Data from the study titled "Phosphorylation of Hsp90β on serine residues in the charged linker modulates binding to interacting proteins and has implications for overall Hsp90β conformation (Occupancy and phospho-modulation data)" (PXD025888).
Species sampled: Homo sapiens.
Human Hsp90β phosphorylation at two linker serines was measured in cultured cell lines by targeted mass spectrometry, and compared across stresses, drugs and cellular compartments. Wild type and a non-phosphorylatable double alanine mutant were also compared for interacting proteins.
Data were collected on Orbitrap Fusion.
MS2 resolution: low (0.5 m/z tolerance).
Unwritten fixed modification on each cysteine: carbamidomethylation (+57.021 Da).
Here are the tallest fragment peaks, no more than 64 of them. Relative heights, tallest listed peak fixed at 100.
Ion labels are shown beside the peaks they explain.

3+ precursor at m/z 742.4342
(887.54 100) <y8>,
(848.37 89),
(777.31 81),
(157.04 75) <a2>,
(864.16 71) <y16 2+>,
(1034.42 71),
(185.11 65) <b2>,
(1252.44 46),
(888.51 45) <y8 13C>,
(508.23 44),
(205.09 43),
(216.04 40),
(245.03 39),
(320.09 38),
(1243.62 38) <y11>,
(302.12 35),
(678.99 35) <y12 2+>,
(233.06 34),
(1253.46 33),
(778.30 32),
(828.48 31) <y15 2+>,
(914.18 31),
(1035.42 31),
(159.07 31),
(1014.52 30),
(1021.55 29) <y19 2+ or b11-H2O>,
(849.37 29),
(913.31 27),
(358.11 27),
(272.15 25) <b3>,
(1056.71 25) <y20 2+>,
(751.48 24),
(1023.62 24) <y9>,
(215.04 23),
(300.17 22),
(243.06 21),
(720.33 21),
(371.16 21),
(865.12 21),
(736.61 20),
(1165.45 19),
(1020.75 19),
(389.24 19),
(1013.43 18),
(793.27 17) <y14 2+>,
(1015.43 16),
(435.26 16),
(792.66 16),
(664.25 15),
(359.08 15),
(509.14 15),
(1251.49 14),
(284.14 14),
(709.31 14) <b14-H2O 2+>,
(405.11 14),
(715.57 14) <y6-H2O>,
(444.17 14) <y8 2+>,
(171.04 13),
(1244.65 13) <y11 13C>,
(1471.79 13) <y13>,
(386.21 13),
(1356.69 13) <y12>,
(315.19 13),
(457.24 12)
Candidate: IASQVAALDLGYK[Label:13C(6)15N(2)]PGVEAIR[Label:13C(6)15N(4)]K[Label:13C(6)15N(2)] (prob. 99%)
Monoisotopic mass: 2224.2790 Da; Error: +0.8 ppm; Bond coverage: 11 of 20; Protein match: NADH-ubiquinone oxidoreductase 75 kDa subunit, mitochondrial (NDUFS1, P28331); Location: 519-539; Stretches of unproven order: Q4-V5, G11-Y12, P14-K21